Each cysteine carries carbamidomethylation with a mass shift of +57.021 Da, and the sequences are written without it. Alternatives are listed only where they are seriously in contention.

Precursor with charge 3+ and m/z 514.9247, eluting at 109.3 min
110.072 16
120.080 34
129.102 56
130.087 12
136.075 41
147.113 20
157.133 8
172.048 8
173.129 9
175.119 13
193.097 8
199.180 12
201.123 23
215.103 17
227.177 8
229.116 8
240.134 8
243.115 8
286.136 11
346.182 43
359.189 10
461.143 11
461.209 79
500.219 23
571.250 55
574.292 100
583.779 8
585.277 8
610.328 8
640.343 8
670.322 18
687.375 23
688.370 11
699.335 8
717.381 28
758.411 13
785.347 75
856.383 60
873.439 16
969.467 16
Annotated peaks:
175.119	y(1)
199.180	int. LI-CO
201.123	int. ID-CO
215.103	int. VD
227.177	int. LI
229.116	int. ID
243.115	b(2)-H2O
286.136	int. AVD
346.182	y(3)
461.209	y(4)
500.219	b(4)
571.250	b(5)
574.292	y(5)
670.322	b(6)
687.375	y(6)
758.411	y(7)
785.347	b(7)
856.383	b(8)
873.439	y(8)
969.467	b(9)
Peptide call: M(+15.99)LQE(-18.01)AVDALIDNGR
Confidence: 0.75
Other contenders: something unlisted [0.25]

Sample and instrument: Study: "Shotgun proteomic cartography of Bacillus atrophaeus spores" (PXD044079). Derived from Bacillus atrophaeus ATCC 9372. The digestion used trypsin. Instrument | Q Exactive HF.